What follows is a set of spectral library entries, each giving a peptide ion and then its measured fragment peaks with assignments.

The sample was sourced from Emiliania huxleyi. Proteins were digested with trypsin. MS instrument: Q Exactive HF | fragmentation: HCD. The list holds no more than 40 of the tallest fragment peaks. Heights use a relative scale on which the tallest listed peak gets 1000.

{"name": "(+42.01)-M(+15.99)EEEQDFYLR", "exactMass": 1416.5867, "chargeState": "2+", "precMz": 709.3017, "ms2": {"102.055": [66, "Imm-E"],"110.072": 75,"120.081": [123, "Imm-F"],"136.076": [177, "Imm-Y"],"148.043": 68,"158.093": [76, "y1-NH3"],"162.059": [92, "a1"],"173.092": 54,"173.150": 70,"175.119": [381, "y1"],"176.160": 65,"186.153": 72,"188.160": 95,"190.054": [594, "b1"],"195.077": 79,"213.087": 71,"227.103": 54,"230.171": 1000,"231.098": 51,"240.098": 71,"241.082": 237,"247.197": 56,"248.181": 155,"255.098": [122, "b2-CH4SO"],"259.093": 89,"271.177": [62, "y2-NH3"],"273.213": 51,"288.203": [163, "y2"],"301.244": 95,"329.239": 119,"343.255": 57,"376.276": 236,"400.276": 90,"402.256": 72,"402.757": 110,"451.267": [132, "y3"],"471.313": 84,"477.324": 48,"478.803": 53,"598.336": [162, "y4"]}}
Confidence: confident, 99%

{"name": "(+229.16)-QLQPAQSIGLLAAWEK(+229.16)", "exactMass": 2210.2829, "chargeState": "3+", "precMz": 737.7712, "ms2": {"120.081": 185,"136.076": 245,"141.102": [57, "internal PA-CO"],"159.092": [124, "Imm-W"],"169.097": [114, "internal PA"],"173.129": [106, "internal SI-CO"],"173.150": 56,"175.119": 65,"188.160": 58,"198.088": 62,"201.124": [60, "internal SI"],"230.171": [647, "intact tag"],"248.181": 101,"258.145": [68, "internal SIG"],"297.156": [200, "internal QPA"],"300.190": 97,"343.255": 66,"348.716": 100,"358.229": [187, "b1"],"366.178": 125,"376.276": [695, "y1"],"471.313": [226, "b2"],"482.775": 162,"487.309": [68, "y2-H2O"],"488.340": 68,"491.780": 140,"505.319": [355, "y2"],"571.377": [70, "a3"],"585.381": 56,"599.372": [1000, "b3"],"604.367": 63,"691.398": [245, "y3"],"698.467": 79,"762.436": [129, "y4"],"767.462": [173, "b5"],"833.472": [59, "y5"],"895.521": [106, "b6"],"929.553": 71,"964.542": [92, "b7-H2O"],"982.553": [63, "b7"]}}
Confidence: confident, 99%

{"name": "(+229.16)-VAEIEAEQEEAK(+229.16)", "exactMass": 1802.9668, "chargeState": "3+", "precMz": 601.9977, "ms2": {"102.055": [275, "Imm-E"],"155.082": 110,"173.092": [111, "internal AE-CO"],"173.150": 72,"175.119": 153,"183.077": [104, "internal AE-H2O"],"186.153": 62,"188.160": 67,"195.077": 79,"201.087": [212, "internal AE"],"212.103": 85,"223.072": 69,"230.170": [1000, "intact tag"],"240.098": [282, "internal EQ-H2O"],"241.082": 308,"248.181": 135,"258.109": [103, "internal EQ"],"273.212": 82,"301.207": 120,"301.244": [71, "a1"],"329.239": [173, "b1"],"343.254": 56,"345.198": 72,"352.114": 79,"376.276": [814, "y1"],"379.214": 59,"379.716": 63,"400.276": [156, "b2"],"408.227": [72, "y5-H2O 2+"],"447.313": [703, "y2"],"501.324": [104, "a3"],"529.319": [624, "b3"],"545.314": 126,"558.345": [89, "y3-H2O"],"576.356": [323, "y3"],"642.403": [339, "b4"],"658.397": 90,"705.397": [91, "y4"],"771.445": [326, "b5"],"842.482": [137, "b6"]}}
Confidence: confident, 99%

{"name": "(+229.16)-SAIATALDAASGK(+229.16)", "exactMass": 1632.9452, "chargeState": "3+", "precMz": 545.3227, "ms2": {"110.072": 255,"120.081": 143,"145.097": 112,"155.082": 132,"157.134": 118,"158.093": 148,"159.077": 110,"173.092": 114,"175.119": 452,"230.171": [1000, "intact tag"],"246.156": 484,"248.181": 182,"300.156": [126, "internal ALD"],"317.203": [335, "b1"],"328.203": 366,"349.724": 109,"359.213": 280,"363.721": 300,"375.199": 113,"376.276": [391, "y1"],"388.240": [226, "b2"],"400.276": 176,"402.255": 113,"430.250": 751,"432.229": 263,"433.298": [507, "y2"],"488.283": 178,"501.324": [339, "b3"],"515.339": 113,"520.330": [414, "y3"],"543.334": 915,"572.361": [339, "b4"],"591.367": [191, "y4"],"620.292": 150,"655.398": [366, "b5-H2O"],"656.422": 170,"673.409": [193, "b5"],"718.374": 101,"725.440": 124,"744.446": [195, "b6"]}}
Confidence: confident, 99%